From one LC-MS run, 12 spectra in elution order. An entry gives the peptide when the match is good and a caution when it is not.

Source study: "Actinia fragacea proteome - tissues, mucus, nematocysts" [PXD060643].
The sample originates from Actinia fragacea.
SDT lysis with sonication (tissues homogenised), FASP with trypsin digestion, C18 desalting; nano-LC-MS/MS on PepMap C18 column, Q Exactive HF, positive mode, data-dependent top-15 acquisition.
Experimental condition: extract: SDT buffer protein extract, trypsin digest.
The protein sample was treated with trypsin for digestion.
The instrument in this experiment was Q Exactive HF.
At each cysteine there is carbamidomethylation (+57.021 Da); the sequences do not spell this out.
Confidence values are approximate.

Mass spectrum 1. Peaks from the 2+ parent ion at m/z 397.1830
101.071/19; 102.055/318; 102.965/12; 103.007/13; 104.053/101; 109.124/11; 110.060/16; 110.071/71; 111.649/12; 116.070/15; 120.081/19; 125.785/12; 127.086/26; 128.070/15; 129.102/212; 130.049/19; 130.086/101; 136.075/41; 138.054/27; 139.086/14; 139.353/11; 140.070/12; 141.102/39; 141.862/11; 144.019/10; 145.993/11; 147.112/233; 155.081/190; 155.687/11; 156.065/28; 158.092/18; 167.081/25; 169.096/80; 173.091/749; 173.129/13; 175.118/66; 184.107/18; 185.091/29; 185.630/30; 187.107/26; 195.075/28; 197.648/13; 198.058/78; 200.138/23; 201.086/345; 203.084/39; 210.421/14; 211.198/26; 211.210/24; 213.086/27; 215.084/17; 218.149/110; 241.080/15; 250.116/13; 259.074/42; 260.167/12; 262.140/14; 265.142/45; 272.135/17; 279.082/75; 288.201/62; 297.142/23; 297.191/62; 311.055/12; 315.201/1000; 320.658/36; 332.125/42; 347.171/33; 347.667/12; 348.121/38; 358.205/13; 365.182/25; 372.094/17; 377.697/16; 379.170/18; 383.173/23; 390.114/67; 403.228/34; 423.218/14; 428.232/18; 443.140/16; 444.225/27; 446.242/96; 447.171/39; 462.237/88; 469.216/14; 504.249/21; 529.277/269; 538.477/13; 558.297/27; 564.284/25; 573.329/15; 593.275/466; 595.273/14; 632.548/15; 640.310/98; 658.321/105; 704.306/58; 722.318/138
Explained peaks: y1 = 147.11, y2 = 218.15, y3 = 315.20, y4 = 462.24, y5 = 593.28, y5^2+ = 297.14, y6 = 722.32, b2 = 201.09, b3 = 332.13, y1-H2O = 129.10, y1-NH3 = 130.09, y2-H2O = 200.14, y3-H2O = 297.19, y4-H2O = 444.23, y5-CH4SO = 529.28, y5-CH4SO^2+ = 265.14, y6-CH4SO = 658.32, y6-H2O = 704.31, a2 = 173.09, precursor-CH4SO^2+ = 365.18, int PA-CO = 141.10, int PA = 169.10, int MM[Oxidation] = 279.08, int MM[Oxidation]PA = 447.17, Imm-E = 102.06, Imm-M = 104.05
Sequences that fit:
#1 AEMM[Oxidation]PAK, probability 0.65
#2 AEM[Oxidation]MPAK, probability 0.30
From protein: Microtubule-associated protein futsch-like (LOC116298974, A0A6P8ICI1); Precursor neutral mass: 792.351 Da

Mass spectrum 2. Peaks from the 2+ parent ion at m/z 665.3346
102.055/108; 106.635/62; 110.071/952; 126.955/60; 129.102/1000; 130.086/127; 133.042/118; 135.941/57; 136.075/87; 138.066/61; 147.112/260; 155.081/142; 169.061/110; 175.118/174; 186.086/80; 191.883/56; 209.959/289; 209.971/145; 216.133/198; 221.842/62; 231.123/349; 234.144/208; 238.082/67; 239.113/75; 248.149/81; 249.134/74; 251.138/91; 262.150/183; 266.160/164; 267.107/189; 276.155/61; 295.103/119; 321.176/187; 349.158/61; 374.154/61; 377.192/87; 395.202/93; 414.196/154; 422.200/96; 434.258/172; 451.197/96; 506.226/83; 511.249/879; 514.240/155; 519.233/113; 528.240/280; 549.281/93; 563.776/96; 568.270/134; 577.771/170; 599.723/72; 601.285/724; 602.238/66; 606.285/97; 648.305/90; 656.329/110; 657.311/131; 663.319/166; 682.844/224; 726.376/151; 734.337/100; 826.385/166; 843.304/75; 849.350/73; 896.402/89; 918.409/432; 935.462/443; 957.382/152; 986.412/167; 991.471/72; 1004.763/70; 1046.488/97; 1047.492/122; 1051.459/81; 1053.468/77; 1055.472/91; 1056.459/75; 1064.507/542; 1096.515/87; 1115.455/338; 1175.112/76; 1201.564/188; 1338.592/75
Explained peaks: y1 = 147.11, y2 = 234.14, y3 = 321.18, y4 = 434.26, y5 = 549.28, y9 = 935.46, y10 = 1064.51, y11 = 1201.56, y11^2+ = 601.29, b2 = 266.16, b3 = 395.20, b8 = 896.40, b10 = 1096.52, y1-H2O = 129.10, y1-NH3 = 130.09, y2-H2O = 216.13, y10-H2O = 1046.49, b2-H2O = 248.15, b2-NH3 = 249.13, b3-H2O = 377.19, b9-H2O = 991.47, precursor-H2O^2+ = 656.33, Imm-E = 102.06, Imm-H = 110.07, y10-H2O 13C = 1047.49
Sequences that fit:
#1 KHEGSLEDLSSK, probability 0.99
Monoisotopic mass: 1328.6572 Da; Mass error: -1.9 ppm; From protein: Major antigen-like (LOC116302483, A0A6P8IMP2); Precursor neutral mass: 1328.655 Da; Order not shown by the fragments: G4-E7

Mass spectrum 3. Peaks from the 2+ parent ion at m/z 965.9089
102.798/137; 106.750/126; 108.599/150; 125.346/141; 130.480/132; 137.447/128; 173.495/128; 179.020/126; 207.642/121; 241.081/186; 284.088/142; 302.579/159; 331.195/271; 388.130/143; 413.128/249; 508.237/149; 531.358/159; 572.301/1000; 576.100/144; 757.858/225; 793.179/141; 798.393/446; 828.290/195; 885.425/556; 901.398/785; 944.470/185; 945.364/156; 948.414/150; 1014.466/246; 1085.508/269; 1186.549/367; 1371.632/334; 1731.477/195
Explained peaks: y3 = 331.20, y6 = 572.30, y8 = 798.39, y9 = 885.43, y10 = 1014.47, y11 = 1085.51, y12 = 1186.55, y15 = 1371.63, b2-H2O = 241.08, b4-H2O = 413.13, b9-H2O = 828.29
Sequences that fit:
#1 EEDGEGGATAESPEPGSPSK, probability 0.90
Monoisotopic mass: 1929.8076 Da; Mass error: -2.2 ppm; From protein: Alpha-adducin-like (LOC116296815, A0A6P8HWJ8); Precursor neutral mass: 1929.803 Da; Order not shown by the fragments: E1-E5, G6-A8, P13-E14, P15-S17, P18-K20

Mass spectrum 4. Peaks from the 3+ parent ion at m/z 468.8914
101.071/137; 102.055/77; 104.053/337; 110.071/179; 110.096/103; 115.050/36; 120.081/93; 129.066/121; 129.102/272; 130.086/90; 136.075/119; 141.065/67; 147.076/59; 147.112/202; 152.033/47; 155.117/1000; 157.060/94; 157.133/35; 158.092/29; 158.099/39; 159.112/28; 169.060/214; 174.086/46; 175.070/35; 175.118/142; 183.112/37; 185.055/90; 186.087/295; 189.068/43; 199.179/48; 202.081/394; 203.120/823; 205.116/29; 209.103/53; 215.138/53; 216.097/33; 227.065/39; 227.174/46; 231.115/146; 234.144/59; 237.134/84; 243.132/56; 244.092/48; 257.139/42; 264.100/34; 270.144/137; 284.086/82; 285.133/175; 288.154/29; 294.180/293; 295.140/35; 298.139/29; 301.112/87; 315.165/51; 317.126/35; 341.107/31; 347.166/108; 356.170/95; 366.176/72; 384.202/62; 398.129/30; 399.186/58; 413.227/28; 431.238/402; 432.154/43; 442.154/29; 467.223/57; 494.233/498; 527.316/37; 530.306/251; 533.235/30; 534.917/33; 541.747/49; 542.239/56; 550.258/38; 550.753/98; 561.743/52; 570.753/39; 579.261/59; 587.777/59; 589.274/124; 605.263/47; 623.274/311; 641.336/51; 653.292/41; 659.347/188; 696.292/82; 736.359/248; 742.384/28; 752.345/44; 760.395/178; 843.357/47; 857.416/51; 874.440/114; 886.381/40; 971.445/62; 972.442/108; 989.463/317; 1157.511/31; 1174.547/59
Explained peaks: y1 = 147.11, y2 = 294.18, y3 = 431.24, y4 = 530.31, y5 = 659.35, y6 = 760.40, y7 = 874.44, y8 = 989.46, y10 = 1174.55, y10^2+ = 587.78, y11^2+ = 653.29, b2 = 231.12, y1-H2O = 129.10, y1-NH3 = 130.09, y3-H2O = 413.23, y5-H2O = 641.34, y6-H2O = 742.38, y7-NH3 = 857.42, y8-H2O = 971.45, y8-NH3 = 972.44, y9-H2O^2+ = 550.26, y9-NH3^2+ = 550.75, y10-NH3 = 1157.51, y10-NH3^2+ = 579.26, a2 = 203.12, int GQD = 301.11, int MGQ = 317.13, int EVH = 366.18, int VHF = 384.20, int MGQD = 432.15, int TEVH = 467.22, Imm-Q = 101.07, Imm-E = 102.06, Imm-M = 104.05, Imm-H = 110.07, Imm-F = 120.08
Sequences that fit:
#1 VMGQDNTEVHFK, probability 0.99
Monoisotopic mass: 1403.6503 Da; Mass error: +1.4 ppm; From protein: Small ubiquitin-related modifier (LOC116302933, A0A6P8IMG7); Precursor neutral mass: 1403.652 Da; Order not shown by the fragments: G3-Q4

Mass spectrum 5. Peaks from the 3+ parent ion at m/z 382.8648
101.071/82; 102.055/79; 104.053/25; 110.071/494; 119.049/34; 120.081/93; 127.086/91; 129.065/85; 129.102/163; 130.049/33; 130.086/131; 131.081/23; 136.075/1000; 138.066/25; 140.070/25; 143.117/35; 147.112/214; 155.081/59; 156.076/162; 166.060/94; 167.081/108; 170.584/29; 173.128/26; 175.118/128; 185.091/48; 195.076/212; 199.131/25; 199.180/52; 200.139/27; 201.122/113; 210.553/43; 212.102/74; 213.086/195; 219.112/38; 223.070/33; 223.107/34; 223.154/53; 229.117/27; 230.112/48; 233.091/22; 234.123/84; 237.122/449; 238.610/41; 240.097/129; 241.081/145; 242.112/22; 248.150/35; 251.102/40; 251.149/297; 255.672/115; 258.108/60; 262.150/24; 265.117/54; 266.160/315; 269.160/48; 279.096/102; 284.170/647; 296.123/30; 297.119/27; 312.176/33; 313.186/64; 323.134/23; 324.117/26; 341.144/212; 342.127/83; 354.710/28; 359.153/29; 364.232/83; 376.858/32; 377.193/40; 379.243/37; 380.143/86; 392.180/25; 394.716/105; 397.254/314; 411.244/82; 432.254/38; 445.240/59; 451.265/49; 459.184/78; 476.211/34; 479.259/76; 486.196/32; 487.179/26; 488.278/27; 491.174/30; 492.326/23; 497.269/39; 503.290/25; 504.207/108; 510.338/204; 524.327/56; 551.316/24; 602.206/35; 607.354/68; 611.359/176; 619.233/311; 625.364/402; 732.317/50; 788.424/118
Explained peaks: y1 = 147.11, y2 = 284.17, y3 = 397.25, y3^2+ = 199.13, y4 = 510.34, y4^2+ = 255.67, y5 = 625.36, y5^2+ = 313.19, y6 = 788.42, y6^2+ = 394.72, y7^2+ = 445.24, b2 = 258.11, b3 = 359.15, y1-H2O = 129.10, y1-NH3 = 130.09, y2-H2O = 266.16, y3-H2O = 379.24, y4-H2O = 492.33, y5-H2O = 607.35, b2-H2O = 240.10, b2-NH3 = 241.08, b3-H2O = 341.14, b3-NH3 = 342.13, b4-H2O = 504.21, b5-H2O = 619.23, b6-H2O = 732.32, a1 = 101.07, a2 = 230.11, precursor-H2O^3+ = 376.86, int DL-CO = 201.12, int IH-CO = 223.15, int DL = 229.12, int TY-CO = 237.12, int YD-CO = 251.10, int IH = 251.15, int TY = 265.12, int YD = 279.10, int LIH = 364.23, int TYD = 380.14, int YDL = 392.18, int DLIH = 479.26, Imm-E = 102.06, Imm-H = 110.07, Imm-Y = 136.08, precursor-H2O^3+ 13C = 377.19
Sequences that fit:
#1 QETYDLIHK, probability 0.99
Monoisotopic mass: 1145.5717 Da; Mass error: +0.8 ppm; From protein: Uncharacterized protein LOC116302668 (LOC116302668, A0A6P8IM20); Precursor neutral mass: 1145.573 Da; Order not shown by the fragments: Q1-E2

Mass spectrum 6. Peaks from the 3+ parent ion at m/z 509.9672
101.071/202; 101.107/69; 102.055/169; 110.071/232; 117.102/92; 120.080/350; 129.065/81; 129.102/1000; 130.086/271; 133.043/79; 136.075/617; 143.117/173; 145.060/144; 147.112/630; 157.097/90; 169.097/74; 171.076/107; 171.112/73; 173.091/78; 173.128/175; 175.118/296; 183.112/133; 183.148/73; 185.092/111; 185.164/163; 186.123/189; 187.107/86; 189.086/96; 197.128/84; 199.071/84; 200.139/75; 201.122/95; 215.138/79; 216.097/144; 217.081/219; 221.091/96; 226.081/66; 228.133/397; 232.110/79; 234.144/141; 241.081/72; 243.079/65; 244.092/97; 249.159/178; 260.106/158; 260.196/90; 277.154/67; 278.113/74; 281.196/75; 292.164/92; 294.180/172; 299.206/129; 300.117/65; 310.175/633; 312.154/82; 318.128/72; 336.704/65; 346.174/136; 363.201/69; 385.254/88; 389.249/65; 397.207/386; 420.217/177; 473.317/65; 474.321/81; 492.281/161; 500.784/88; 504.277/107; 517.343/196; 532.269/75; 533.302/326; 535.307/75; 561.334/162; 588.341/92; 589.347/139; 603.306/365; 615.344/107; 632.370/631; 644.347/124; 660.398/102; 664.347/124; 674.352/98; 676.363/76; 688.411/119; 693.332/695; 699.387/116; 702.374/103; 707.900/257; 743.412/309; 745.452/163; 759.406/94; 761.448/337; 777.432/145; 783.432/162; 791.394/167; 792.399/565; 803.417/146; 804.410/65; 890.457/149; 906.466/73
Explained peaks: y1 = 147.11, y4 = 517.34, y5 = 632.37, y6 = 745.45, y10^2+ = 615.34, y12^2+ = 707.90, b2 = 171.11, b3 = 299.21, b7 = 783.43, y1-H2O = 129.10, y1-NH3 = 130.09, y3-NH3^2+ = 200.14, y12-NH3^2+ = 699.39, b3-H2O = 281.20, a2 = 143.12, Imm-Q = 101.07, Imm-K = 101.11, Imm-E = 102.06
Sequences that fit:
#1 IGKLENQIDTLRK, probability 0.99
Monoisotopic mass: 1526.8780 Da; Mass error: +1.1 ppm; From protein: Major antigen-like (LOC116302485, A0A6P8ILG1); Precursor neutral mass: 1526.880 Da; Order not shown by the fragments: L4-Q7, T10-R12

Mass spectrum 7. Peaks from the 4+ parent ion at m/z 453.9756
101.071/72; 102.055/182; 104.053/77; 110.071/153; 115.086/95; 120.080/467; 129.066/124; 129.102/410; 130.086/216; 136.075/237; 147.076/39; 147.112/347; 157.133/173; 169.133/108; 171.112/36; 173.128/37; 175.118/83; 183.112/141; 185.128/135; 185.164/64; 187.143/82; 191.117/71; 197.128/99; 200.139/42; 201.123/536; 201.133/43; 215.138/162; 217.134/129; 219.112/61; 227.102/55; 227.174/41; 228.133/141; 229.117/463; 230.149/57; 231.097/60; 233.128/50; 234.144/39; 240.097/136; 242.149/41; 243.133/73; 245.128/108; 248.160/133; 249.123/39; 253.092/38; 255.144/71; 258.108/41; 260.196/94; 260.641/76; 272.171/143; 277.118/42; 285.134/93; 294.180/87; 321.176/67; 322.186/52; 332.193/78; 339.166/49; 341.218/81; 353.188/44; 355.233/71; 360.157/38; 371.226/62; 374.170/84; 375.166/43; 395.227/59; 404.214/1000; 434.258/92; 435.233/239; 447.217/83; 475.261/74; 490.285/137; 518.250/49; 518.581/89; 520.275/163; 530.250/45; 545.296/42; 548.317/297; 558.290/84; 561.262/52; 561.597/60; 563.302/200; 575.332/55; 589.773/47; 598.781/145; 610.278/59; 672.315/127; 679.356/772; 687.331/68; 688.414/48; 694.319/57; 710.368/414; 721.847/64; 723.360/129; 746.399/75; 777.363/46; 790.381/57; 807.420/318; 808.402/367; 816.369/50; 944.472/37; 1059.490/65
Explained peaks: y1 = 147.11, y2 = 248.16, y3 = 395.23, y4 = 558.29, y5 = 687.33, y6 = 816.37, y7 = 944.47, y8 = 1059.49, y8^2+ = 530.25, y9^2+ = 598.78, y10^2+ = 672.32, y11^2+ = 721.85, b2 = 243.13, y1-H2O = 129.10, y1-NH3 = 130.09, y2-H2O = 230.15, y9-H2O^2+ = 589.77, y12-NH3^2+ = 777.36, a2 = 215.14, Imm-Q = 101.07, Imm-E = 102.06, Imm-H = 110.07, Imm-F = 120.08, Imm-Y = 136.08
Sequences that fit:
#1 LEQVFHDKEEYFTK, probability 0.99
Monoisotopic mass: 1811.8730 Da; Mass error: +0.2 ppm; From protein: Uncharacterized protein LOC116306176 (LOC116306176, A0A6P8J1V9); Precursor neutral mass: 1811.873 Da; Order not shown by the fragments: L1-E2

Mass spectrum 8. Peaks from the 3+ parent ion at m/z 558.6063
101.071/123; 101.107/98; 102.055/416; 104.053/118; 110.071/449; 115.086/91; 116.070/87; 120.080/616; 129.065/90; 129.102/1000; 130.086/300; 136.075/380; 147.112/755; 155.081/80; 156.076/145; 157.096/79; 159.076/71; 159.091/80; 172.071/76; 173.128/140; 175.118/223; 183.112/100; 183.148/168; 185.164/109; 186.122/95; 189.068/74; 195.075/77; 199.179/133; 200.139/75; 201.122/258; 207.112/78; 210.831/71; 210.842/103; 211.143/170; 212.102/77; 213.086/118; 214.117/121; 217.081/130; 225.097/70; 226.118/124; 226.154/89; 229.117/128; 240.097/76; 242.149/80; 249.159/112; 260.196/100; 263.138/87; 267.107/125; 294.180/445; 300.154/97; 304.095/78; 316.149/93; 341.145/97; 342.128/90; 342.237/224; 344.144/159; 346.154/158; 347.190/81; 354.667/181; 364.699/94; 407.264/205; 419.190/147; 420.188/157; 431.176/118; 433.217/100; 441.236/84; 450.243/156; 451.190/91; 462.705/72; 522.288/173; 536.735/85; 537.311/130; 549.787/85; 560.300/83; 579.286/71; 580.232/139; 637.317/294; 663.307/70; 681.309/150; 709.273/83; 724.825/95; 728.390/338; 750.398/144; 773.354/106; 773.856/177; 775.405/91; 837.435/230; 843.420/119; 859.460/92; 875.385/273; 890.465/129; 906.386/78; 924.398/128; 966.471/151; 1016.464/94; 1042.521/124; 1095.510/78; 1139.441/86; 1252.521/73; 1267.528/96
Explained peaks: y1 = 147.11, y2 = 294.18, y3 = 407.26, y4 = 522.29, y5 = 637.32, y6 = 750.40, y7 = 837.44, y8 = 966.47, y9 = 1095.51, y11^2+ = 681.31, y12^2+ = 724.83, y13^2+ = 773.35, b2 = 226.15, b3^2+ = 157.10, b4 = 450.24, b5 = 579.29, b6^2+ = 354.67, b7^2+ = 419.19, b8 = 924.40, b8^2+ = 462.71, b11 = 1267.53, y1-H2O = 129.10, y1-NH3 = 130.09, b4-NH3 = 433.22, b6-NH3^2+ = 346.15, b8-H2O = 906.39, a1 = 101.11, int SLD = 316.15, int LDD = 344.14, int SLDD = 431.18, int PSHE = 451.19, int PSHEE = 580.23, int PSHEEE = 709.27, Imm-E = 102.06, Imm-H = 110.07, Imm-F = 120.08, y13^2+ 13C = 773.86
Sequences that fit:
#1 KPSHEEESLDDIFK, probability 0.99
Monoisotopic mass: 1672.7944 Da; Mass error: +1.6 ppm; From protein: Transcription initiation factor TFIID subunit 7-like (LOC116304420, A0A6P8ISQ7); Precursor neutral mass: 1672.797 Da; Order not shown by the fragments: none

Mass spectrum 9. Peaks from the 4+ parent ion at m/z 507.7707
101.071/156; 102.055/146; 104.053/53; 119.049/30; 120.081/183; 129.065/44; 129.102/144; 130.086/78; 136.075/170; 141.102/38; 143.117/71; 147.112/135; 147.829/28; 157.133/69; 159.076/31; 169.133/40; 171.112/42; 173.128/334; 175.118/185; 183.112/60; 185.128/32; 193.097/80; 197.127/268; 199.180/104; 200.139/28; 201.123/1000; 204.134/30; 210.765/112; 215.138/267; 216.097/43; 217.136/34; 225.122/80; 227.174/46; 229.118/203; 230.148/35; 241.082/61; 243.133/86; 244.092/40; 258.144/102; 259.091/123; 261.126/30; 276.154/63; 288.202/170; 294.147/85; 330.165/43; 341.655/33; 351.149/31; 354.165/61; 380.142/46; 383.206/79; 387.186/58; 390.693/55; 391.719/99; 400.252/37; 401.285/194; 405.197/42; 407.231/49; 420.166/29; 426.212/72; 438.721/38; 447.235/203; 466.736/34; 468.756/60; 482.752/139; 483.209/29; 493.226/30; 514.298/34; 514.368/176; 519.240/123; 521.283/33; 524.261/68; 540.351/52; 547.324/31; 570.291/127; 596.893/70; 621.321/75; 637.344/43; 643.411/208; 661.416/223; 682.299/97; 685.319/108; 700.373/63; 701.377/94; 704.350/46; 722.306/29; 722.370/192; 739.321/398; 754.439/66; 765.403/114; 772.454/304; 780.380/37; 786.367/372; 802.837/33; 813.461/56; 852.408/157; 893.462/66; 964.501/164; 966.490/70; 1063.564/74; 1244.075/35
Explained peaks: y1 = 147.11, y2 = 276.15, y3 = 405.20, y4 = 519.24, y5 = 682.30, y5^2+ = 341.66, y6 = 739.32, y7 = 852.41, b5 = 524.26, b6 = 637.34, b7 = 765.40, b7^2+ = 383.21, b8 = 893.46, b8^2+ = 447.24, b9 = 964.50, b9^2+ = 482.75, b10 = 1063.56, y1-H2O = 129.10, y1-NH3 = 130.09, y2-H2O = 258.14, y3-H2O = 387.19, b8-NH3^2+ = 438.72, a2 = 217.14, Imm-Q = 101.07, Imm-E = 102.06, Imm-M = 104.05, Imm-Y = 136.08
Sequences that fit:
#1 IMAHAIQQAVLLGYNEEK, probability 0.99
Monoisotopic mass: 2027.0510 Da; Mass error: +1.3 ppm; From protein: Uncharacterized protein LOC116290938 (LOC116290938, A0A6P8HMQ5); Precursor neutral mass: 2027.054 Da; Order not shown by the fragments: I1-A5

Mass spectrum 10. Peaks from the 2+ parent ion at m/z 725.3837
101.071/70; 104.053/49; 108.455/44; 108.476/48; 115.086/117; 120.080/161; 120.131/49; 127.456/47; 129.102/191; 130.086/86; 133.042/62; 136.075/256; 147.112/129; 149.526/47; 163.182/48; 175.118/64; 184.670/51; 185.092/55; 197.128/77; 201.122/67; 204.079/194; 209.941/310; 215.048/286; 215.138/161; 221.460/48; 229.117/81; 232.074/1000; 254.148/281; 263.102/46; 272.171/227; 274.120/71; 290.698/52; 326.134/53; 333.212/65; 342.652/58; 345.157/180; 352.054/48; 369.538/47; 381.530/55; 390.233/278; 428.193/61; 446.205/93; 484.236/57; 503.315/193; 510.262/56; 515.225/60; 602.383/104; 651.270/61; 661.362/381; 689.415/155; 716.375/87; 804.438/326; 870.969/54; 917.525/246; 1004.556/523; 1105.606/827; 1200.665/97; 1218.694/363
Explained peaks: y1 = 147.11, y3 = 333.21, y4 = 390.23, y5 = 503.32, y6 = 602.38, y7 = 689.42, y8 = 804.44, y9 = 917.53, y10 = 1004.56, y11 = 1105.61, y12 = 1218.69, b2 = 232.07, b3 = 345.16, b4 = 446.21, y1-H2O = 129.10, y1-NH3 = 130.09, b4-H2O = 428.19, b5-H2O = 515.23, a2 = 204.08, precursor-H2O^2+ = 716.38, int LT-H2O = 197.13, int SL = 201.12, int LT = 215.14, int LD = 229.12, int CL = 274.12, Imm-C(cam) = 133.04
Sequences that fit:
#1 ACLTSLDSVIGSVK, probability 0.99
Monoisotopic mass: 1448.7545 Da; Mass error: -1.1 ppm; Precursor neutral mass: 1448.753 Da; Order not shown by the fragments: A1-C2, S12-V13

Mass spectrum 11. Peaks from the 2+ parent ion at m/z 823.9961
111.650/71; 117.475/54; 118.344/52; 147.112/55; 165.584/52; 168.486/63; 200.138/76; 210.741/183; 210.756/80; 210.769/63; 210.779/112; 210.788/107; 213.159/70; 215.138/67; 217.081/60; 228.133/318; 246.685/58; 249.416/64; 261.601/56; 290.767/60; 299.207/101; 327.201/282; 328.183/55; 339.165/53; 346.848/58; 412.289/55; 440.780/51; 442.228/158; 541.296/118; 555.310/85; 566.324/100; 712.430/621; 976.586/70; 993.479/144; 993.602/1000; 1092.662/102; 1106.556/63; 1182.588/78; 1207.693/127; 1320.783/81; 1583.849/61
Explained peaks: y1 = 147.11, y6 = 712.43, y9 = 993.60, y10 = 1092.66, y11 = 1207.69, y12 = 1320.78, b3 = 228.13, b4 = 327.20, b6 = 555.31, a3 = 200.14, a4 = 299.21, int IV = 213.16, int VID = 328.18, int PINQL = 566.32
Sequences that fit:
#1 GGIVIDVPAIPINQLK, probability 0.90
Monoisotopic mass: 1645.9767 Da; Mass error: +0.6 ppm; From protein: alpha-L-fucosidase (LOC116295976, A0A6P8I4V7); Precursor neutral mass: 1645.978 Da; Order not shown by the fragments: G1-I3, P8-I10, P11-L15

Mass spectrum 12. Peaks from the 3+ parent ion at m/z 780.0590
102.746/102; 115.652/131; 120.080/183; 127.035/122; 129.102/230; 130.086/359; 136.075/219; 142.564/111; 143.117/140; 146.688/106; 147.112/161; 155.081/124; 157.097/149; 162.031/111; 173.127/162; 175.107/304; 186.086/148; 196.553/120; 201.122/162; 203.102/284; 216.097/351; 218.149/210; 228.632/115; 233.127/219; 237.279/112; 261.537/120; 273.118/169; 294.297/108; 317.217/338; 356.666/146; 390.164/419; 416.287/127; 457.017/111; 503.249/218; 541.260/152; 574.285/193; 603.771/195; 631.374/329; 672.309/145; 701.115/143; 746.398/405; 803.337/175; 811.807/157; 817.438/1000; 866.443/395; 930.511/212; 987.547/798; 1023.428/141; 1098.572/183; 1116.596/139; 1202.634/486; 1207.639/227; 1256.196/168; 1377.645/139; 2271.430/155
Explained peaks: y1 = 147.11, y2 = 218.15, y3 = 317.22, y4 = 416.29, y6 = 631.37, y7 = 746.40, y8 = 817.44, y9 = 930.51, y10 = 987.55, y12 = 1202.63, b2 = 203.10, b9 = 1023.43, y1-H2O = 129.10, y1-NH3 = 130.09, y2-NH3 = 201.12, y11-NH3 = 1098.57, a2 = 175.11, int QG = 186.09, int SQ = 216.10, int SQG = 273.12, int PYE = 390.16, int PYEI = 503.25, int PYEIA = 574.29, Imm-Y = 136.08
Sequences that fit:
#1 TTPYEIACSISQGLADNTVVAK, probability 0.99
Monoisotopic mass: 2337.1522 Da; Mass error: +1.3 ppm; From protein: threonine--tRNA ligase (LOC116290783, A0A6P8HM74); Precursor neutral mass: 2337.155 Da; Order not shown by the fragments: P3-S9, S11-Q12, N17-T18